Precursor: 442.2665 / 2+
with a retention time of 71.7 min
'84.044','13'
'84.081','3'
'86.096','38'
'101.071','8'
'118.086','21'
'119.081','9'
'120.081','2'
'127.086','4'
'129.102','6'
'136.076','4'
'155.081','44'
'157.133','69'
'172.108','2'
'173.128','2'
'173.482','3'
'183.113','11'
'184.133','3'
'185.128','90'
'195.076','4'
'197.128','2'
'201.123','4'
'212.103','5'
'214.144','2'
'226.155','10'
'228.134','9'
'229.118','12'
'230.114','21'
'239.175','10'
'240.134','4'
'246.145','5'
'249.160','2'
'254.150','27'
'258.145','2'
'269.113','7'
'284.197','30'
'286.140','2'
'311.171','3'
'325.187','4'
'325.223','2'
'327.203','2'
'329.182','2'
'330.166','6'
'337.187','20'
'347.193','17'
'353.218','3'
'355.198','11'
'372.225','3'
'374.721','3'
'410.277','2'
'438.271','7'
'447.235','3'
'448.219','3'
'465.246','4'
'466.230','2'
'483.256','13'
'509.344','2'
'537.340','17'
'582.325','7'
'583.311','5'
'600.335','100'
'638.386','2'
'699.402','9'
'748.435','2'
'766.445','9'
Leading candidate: ALVPGVTQV [99%]
Formula: C40H70N10O12
Monoisotopic mass: 882.5175 Da
Precursor error: +1.1 ppm
Backbone bonds with an ion: 6 of 8
Fragment matches:
'84.044','13' <imm(Q-17)>
'84.081','3' <?>
'86.096','38' <imm(L/I)>
'101.071','8' <imm(Q)>
'118.086','21' <y(1)>
'119.081','9' <?>
'120.081','2' <?>
'127.086','4' <internal PG-28>
'129.102','6' <?>
'136.076','4' <?>
'155.081','44' <internal PG>
'157.133','69' <a(2)>
'172.108','2' <?>
'173.128','2' <internal VT-28>
'173.482','3' <?>
'183.113','11' <internal VT-18>
'184.133','3' <?>
'185.128','90' <b(2)>
'195.076','4' <?>
'197.128','2' <internal VP>
'201.123','4' <internal VT>
'212.103','5' <internal TQ-18>
'214.144','2' <?>
'226.155','10' <?>
'228.134','9' <y(2)-18>
'229.118','12' <y(2)-17>
'230.114','21' <internal TQ>
'239.175','10' <?>
'240.134','4' <internal GVT-18>
'246.145','5' <y(2)>
'249.160','2' <?>
'254.150','27' <internal VPG>
'258.145','2' <internal GVT>
'269.113','7' <?>
'284.197','30' <b(3)>
'286.140','2' <?>
'311.171','3' <?>
'325.187','4' <?>
'325.223','2' <?>
'327.203','2' <?>
'329.182','2' <y(3)-18>
'330.166','6' <y(3)-17>
'337.187','20' <?>
'347.193','17' <y(3)>
'353.218','3' <internal VPGV>
'355.198','11' <internal PGVT>
'372.225','3' <?>
'374.721','3' <?>
'410.277','2' <a(5)>
'438.271','7' <b(5)>
'447.235','3' <?>
'448.219','3' <?>
'465.246','4' <?>
'466.230','2' <?>
'483.256','13' <internal PGVTQ>
'509.344','2' <a(6)>
'537.340','17' <b(6)>
'582.325','7' <y(6)-18>
'583.311','5' <y(6)-17>
'600.335','100' <y(6)>
'638.386','2' <b(7)>
'699.402','9' <y(7)>
'748.435','2' <b(8)-18>
'766.445','9' <b(8)>

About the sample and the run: This one is from Homo sapiens. Sample conditions: run type: fraction series; strain: SK-N-MC expressing HLA-A*02:01; material: cells; health: Ewing sarcoma; treatment: interferon gamma; dose: 100 IU/mL; time: 24 h; extract: HLA class I peptides (bb7.2 immunoprecipitation); fraction: 9. No protease was added before measurement. Recorded with HCD fragmentation (instrument: Orbitrap Fusion).